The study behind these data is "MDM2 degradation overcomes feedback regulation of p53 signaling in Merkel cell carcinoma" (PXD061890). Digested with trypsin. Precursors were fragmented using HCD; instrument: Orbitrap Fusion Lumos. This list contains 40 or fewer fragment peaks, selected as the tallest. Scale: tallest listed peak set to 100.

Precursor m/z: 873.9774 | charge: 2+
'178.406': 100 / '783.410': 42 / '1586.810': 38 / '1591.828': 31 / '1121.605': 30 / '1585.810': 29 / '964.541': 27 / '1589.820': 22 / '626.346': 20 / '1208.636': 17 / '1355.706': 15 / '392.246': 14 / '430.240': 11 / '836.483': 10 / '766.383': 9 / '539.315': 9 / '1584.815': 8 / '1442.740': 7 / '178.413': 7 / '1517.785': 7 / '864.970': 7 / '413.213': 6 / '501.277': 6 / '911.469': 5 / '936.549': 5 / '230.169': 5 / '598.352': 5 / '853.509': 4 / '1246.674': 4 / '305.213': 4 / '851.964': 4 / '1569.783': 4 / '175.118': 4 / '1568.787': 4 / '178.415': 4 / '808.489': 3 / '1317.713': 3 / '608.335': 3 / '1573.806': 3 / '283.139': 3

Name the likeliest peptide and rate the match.
1. [TMTpro]-SFSPLQPGQAPTGR, probability 99%

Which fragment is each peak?
y1 (175.12); QPG internal (283.14); whole tag (305.21); b1 (392.25); y4-17 (413.21); y4 (430.24); y5 (501.28); b2 (539.32); a3 (598.35); b3-18 (608.34); b3 (626.35); y8-17 (766.38); y8 (783.41); a5 (808.49); b5 (836.48); prec-18(2+) (864.97); y9 (911.47); a6 (936.55); b6 (964.54); y11 (1121.61); y12 (1208.64); b9 (1246.67); b10 (1317.71); y13 (1355.71)

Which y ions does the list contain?
y1, y4, y5, y8, y9, y11, y12 and y13.

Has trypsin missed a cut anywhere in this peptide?
None.

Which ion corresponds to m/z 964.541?
m/z 964.541 is assigned as b6, that is, the first 6 residues (SFSPLQ), charge 1+.